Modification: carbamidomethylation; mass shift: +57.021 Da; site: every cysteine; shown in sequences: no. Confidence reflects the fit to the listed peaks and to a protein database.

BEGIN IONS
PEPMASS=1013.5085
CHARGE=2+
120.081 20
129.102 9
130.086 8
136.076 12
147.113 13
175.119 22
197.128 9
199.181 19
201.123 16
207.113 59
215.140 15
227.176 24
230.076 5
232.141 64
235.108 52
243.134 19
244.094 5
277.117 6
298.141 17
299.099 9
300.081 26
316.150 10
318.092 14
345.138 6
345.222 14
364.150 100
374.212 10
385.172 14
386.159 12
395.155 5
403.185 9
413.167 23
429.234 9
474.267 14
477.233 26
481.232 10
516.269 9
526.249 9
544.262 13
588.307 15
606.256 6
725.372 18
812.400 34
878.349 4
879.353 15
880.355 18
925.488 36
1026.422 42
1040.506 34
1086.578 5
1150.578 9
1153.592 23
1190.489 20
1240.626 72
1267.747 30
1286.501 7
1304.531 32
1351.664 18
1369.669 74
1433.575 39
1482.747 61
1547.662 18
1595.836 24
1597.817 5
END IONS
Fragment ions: 175.119: y1 +R, 232.141: y2 +G, 345.222: y3 +I, 474.267: y4 +E, 588.307: y5 +N, 725.372: y6 +H, 812.400: y7 +S, 925.488: y8 +L, 1040.506: y9 +D, 1153.592: y10 +L, 1240.626: y11 +S, 1369.669: y12 +E, 1482.747: y13 +L, 1595.836: y14 +L, 318.092: b3 +DN(deam)S, 544.262: b5 +IL, 1351.664: y12-H2O, 300.081: b3-H2O, 413.167: b4-H2O, 526.249: b5-H2O, 516.269: a5, 199.181: int IL-CO, 201.123: int SI, 215.140: int LE-CO, 227.176: int IL, 243.134: int LE, 244.094: int NE, 298.141: int N(deam)SI-H2O, 316.150: int N(deam)SI, 429.234: int N(deam)SIL
Interpretation: DN(deam)SILLESLDLSHNEIGR
Chance of being right: 55%
Alternatives: DN(deam)SLLLESLDLSHNEIGR (30%)
These differ only by I and L, which have the same mass.

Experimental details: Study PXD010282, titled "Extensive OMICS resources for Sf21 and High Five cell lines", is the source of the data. The study's record names Spodoptera frugiperda and Trichoplusia ni. Experimental condition: strain: Sf21; material: cells; extract: tryptic peptides, high pH reversed-phase prefractionated; method: MaxQuant Andromeda peak list, HCD FTMS. Protease: trypsin. The peak lists were processed by MaxQuant, which moves fragments of known charge to their 1+ m/z.